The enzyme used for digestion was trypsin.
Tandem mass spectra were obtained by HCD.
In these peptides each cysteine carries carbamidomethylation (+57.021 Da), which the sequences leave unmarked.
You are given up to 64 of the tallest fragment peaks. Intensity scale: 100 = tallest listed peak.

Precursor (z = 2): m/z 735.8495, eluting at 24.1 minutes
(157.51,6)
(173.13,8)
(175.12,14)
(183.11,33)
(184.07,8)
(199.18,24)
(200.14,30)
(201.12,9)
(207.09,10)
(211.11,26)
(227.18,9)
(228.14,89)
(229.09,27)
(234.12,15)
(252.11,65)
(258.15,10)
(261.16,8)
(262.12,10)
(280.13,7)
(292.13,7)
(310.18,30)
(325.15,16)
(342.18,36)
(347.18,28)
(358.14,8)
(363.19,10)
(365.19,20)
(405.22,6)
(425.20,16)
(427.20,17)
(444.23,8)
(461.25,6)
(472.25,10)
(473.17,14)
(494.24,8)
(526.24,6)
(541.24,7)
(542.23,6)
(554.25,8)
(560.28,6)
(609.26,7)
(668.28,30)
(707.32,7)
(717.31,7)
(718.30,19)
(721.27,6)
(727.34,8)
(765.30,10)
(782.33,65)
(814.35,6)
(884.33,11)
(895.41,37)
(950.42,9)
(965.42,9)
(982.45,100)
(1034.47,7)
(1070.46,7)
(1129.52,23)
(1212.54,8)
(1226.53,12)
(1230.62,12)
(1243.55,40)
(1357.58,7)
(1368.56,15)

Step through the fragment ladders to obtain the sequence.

A neutral mass of 1469.684 Da follows from the precursor at m/z 735.8495 with charge 2+.

y ladder (C-terminus first), start = water + proton (19.018):
y2 310.18: +291.16 = possibly K + Y
y3 425.20: +115.02 = D
y4 554.25: +129.05 = E
y5 668.28: +114.03 = N
y6 782.33: +114.05 = N
y7 895.41: +113.08 = L/I
y8 982.45: +87.04 = S
y9 1129.52: +147.07 = F
y10 1243.55: +114.03 = N
y11 1357.58: +114.03 = N
Intact peptide (MH+) less the final y ion: 113.11 = L/I

From the N-terminus, the b series, with one proton (1.007) as its origin:
b2 228.14: +227.13 = possibly A + R, or L/I + N, or Q + V
b3 342.18: +114.04 = N

Reading, N- to C-terminus: LNNFSLNNED<gap 291.16> (unresolved stretches are given as masses). Read L as L or I.

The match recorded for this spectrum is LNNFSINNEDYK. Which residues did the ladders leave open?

YK accounts for the 291.16 gap (calc. 291.158).
Calculated mass 1469.679 Da; observed 1469.684 Da.

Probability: 0.99
Fragment ions: 173.13 [SI-CO internal]; 183.11 [SI-H2O internal]; 200.14 [a(2)+]; 201.12 [SI internal]; 211.11 [b(2)-NH3+]; 228.14 [b(2)+]; 229.09 [NN internal]; 234.12 [NF-CO internal]; 262.12 [NF internal]; 310.18 [y(2)+]; 325.15 [b(3)-NH3+]; 342.18 [b(3)+]; 358.14 [NNE internal]; 425.20 [y(3)+]; 473.17 [NNED internal]; 554.25 [y(4)+]; 668.28 [y(5)+]; 727.34 [p-NH3++]; 765.30 [y(6)-NH3+]; 782.33 [y(6)+]; 895.41 [y(7)+]; 965.42 [y(8)-NH3+]; 982.45 [y(8)+]; 1129.52 [y(9)+]; 1226.53 [y(10)-NH3+]; 1243.55 [y(10)+]; 1357.58 [y(11)+]